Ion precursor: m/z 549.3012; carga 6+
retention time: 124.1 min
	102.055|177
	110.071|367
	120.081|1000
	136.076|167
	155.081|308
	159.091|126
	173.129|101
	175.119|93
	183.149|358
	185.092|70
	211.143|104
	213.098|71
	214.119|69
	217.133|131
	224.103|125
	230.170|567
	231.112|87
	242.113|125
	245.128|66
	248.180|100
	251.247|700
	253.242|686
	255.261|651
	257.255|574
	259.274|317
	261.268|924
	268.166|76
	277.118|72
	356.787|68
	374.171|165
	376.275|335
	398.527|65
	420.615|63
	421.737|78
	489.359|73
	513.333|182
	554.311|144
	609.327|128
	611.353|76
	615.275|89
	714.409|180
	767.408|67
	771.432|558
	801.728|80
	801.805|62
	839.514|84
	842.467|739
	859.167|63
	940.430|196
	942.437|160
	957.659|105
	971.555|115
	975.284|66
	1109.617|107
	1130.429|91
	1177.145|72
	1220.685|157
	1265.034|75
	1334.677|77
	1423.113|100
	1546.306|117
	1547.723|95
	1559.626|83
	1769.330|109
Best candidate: [+229.1629]-HK[+229.1629]DMHIPGSPFEFTVGPIAGGGSHK[+229.1629] (good)
Modified residues: a TMT 6/10/11-plex tag on the N-terminus, a TMT 6/10/11-plex tag on K2 and a TMT 6/10/11-plex tag on K25
Formula: C141[13C]12H235N36[15N]3O39S
Monoisotopic mass: 3289.7639 Da
Precursor error: -0.1 ppm
Share of listed intensity explained: 40%
Cleavages seen: 9 of 24
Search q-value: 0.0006
Protein match: Calponin-homology (CH) domain-containing protein (MGAL_10B092334B, A0A8B6CEG0)
Position in protein: 2301-2325
Observed mass: 3289.764 Da
Order not shown by the fragments: H1-D3, M4-H5, P7-V15, G16-I18, G21-S23
Fragment matches:
102.055,imm(E)
110.071,imm(H)
120.081,imm(F)
224.103,int(PGS-H2O)
230.170,whole tag
242.113,int(PGS)
268.166,int(IPG)
374.171,int(PFE)
376.275,y1
421.737,y7 2+
513.333,y2
554.311,b5 2+
615.275,int(PGSPFE)
714.409,y5
771.432,y6
839.514,b3
842.467,y7
1109.617,y10
1220.685,b6

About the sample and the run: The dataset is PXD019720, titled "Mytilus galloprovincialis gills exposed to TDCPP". The sample analysed here came from Mytilus galloprovincialis. Experimental condition: run type: fraction series; material: gills; mixed conditions: control, solvent control (acetone) and TDCPP 10 µg/L at 7 and 28 days; extract: high pH reversed-phase peptide fraction; fraction: fraction 7. The digest was prepared with trypsin. Acquired on LTQ Orbitrap Elite.